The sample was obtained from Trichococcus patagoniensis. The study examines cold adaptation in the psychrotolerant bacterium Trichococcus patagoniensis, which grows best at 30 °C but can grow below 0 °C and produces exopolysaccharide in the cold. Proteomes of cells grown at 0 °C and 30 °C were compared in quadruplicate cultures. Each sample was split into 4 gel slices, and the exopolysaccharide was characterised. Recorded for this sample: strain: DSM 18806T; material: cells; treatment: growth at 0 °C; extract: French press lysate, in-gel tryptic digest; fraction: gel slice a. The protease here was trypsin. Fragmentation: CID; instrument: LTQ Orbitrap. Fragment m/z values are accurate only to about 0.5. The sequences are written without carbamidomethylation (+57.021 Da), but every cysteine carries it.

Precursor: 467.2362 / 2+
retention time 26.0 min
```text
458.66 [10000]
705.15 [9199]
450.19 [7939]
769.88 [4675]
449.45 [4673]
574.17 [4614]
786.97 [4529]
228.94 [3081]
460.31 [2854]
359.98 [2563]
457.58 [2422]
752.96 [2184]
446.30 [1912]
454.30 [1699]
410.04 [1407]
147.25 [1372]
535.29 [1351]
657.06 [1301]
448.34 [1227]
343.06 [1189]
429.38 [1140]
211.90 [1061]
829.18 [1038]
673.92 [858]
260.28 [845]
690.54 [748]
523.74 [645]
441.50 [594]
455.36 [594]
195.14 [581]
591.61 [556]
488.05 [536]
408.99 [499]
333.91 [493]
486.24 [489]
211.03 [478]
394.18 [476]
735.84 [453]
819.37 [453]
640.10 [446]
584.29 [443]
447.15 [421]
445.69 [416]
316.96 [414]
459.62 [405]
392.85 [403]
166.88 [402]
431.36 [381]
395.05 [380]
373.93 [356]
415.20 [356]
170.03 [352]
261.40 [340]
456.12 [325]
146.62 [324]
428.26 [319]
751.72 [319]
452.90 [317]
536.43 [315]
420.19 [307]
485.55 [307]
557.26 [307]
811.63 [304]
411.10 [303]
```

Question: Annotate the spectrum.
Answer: 260.28 is y2+, 446.30 is y3+, 574.17 is y4+, 705.15 is y5+, 819.37 is y6+, 410.04 is y6++, 228.94 is b2+, 359.98 is b3+, 488.05 is b4+, 673.92 is b5+, 557.26 is y4-NH3+, 211.03 is b2-H2O+, 211.90 is b2-NH3+, 343.06 is b3-NH3+, 657.06 is b5-NH3+, 447.15 is y3+ M+1

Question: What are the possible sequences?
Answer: NNMQWIK (99%)

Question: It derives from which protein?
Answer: Aldehyde-alcohol dehydrogenase (C8U37_1337, A0A2T5I843), residues 459 to 465.

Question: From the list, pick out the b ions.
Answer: b2, b3, b4 and b5.